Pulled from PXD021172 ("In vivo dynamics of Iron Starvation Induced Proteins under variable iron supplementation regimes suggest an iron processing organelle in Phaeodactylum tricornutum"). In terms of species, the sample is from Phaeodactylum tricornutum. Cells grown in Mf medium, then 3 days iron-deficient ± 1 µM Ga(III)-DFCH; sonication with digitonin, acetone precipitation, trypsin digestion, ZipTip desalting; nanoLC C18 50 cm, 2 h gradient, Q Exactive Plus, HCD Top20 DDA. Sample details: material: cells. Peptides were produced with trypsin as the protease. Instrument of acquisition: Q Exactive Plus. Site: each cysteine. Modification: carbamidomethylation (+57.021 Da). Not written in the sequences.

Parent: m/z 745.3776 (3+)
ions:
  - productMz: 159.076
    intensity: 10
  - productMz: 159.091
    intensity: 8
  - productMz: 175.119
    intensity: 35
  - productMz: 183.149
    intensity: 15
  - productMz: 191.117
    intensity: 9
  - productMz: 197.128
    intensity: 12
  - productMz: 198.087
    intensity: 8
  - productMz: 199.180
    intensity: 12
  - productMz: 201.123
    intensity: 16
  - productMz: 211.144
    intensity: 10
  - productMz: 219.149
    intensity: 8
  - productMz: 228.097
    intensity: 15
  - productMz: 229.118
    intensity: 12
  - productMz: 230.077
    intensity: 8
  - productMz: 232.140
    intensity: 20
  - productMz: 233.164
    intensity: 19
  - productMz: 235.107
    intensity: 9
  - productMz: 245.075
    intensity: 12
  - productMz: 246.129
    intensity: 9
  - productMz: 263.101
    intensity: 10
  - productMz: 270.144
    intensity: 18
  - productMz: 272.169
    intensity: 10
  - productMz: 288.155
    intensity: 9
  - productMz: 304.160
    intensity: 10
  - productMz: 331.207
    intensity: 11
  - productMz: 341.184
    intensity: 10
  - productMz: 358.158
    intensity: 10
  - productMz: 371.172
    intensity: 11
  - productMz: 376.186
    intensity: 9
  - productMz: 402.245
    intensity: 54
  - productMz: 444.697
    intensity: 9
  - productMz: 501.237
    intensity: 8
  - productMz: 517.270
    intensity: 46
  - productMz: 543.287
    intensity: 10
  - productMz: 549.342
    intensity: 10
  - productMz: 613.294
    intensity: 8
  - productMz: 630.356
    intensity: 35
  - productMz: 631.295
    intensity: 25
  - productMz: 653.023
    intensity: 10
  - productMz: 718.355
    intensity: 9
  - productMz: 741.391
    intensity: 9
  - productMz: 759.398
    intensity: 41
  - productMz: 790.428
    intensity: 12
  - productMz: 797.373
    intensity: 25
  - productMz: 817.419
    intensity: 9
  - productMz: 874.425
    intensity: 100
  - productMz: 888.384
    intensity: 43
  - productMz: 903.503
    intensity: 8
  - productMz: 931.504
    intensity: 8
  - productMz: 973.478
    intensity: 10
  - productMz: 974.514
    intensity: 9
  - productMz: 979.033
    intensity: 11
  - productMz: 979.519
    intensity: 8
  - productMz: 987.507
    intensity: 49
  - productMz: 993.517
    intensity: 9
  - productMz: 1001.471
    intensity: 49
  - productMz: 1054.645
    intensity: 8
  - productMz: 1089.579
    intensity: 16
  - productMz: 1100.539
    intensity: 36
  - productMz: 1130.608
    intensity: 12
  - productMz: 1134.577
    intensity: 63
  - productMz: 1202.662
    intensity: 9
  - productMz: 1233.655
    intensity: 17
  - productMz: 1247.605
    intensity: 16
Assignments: 159.08 -> internal AS | 175.12 -> y1 | 201.12 -> internal ID-CO | 229.12 -> internal ID | 232.14 -> y2 | 245.08 -> internal DE | 270.14 -> b3-NH3 | 331.21 -> y3 | 358.16 -> internal IDE | 371.17 -> internal PCI | 376.19 -> internal FID | 402.25 -> y4 | 444.70 -> b8^2 | 501.24 -> b9^2 | 517.27 -> y5 | 613.29 -> b6-H2O | 630.36 -> y6 | 741.39 -> y7-H2O | 759.40 -> y7 | 874.43 -> y8 | 888.38 -> b8 | 973.48 -> a9 | 987.51 -> y9 | 1001.47 -> b9 | 1100.54 -> b10 | 1134.58 -> y10 | 1233.66 -> y11 | 1247.61 -> b11
Hits:
1. KASENTPCIVFIDEIDAVGR, probability 0.99
Share of listed intensity explained: 66%
Cleavages seen: 12 of 19
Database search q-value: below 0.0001
Source protein: ATP-dependent zinc metalloprotease FtsH (ftsH, A0A6B9XNC3)
Position in protein: 267-286
Organism: Phaeodactylum tricornutum